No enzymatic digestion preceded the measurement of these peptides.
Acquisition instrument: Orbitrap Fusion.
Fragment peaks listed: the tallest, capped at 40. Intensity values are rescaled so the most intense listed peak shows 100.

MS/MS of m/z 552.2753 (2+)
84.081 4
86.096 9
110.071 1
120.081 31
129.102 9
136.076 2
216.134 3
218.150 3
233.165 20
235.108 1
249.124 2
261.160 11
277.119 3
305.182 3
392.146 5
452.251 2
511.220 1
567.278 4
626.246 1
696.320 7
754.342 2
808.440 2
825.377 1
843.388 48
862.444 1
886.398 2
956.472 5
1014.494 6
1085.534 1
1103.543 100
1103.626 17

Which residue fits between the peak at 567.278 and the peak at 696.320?
A difference of 129.042 is observed; it matches glutamate (E), residue mass 129.043.

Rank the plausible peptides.
FLFEDFSKA (prob. 0.99)

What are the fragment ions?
[(84.081, "imm(K-NH3)"), (86.096, "imm(L/I)"), (120.081, "imm(F)"), (216.134, "internal SK"), (218.150, "y2+"), (233.165, "a2+"), (235.108, "internal FS"), (249.124, "internal FE-CO"), (261.160, "b2+"), (277.119, "internal FE"), (305.182, "y3+"), (392.146, "internal FED"), (452.251, "y4+"), (567.278, "y5+"), (696.320, "y6+"), (825.377, "y7-H2O+"), (843.388, "y7+"), (886.398, "b7+"), (956.472, "y8+"), (1014.494, "b8+"), (1103.543, "precursor+")]

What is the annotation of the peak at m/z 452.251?
The ion observed at m/z 452.251 is y4+. It represents the last 4 residues (FSKA), charge 1+.

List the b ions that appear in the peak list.
b2, b7 and b8.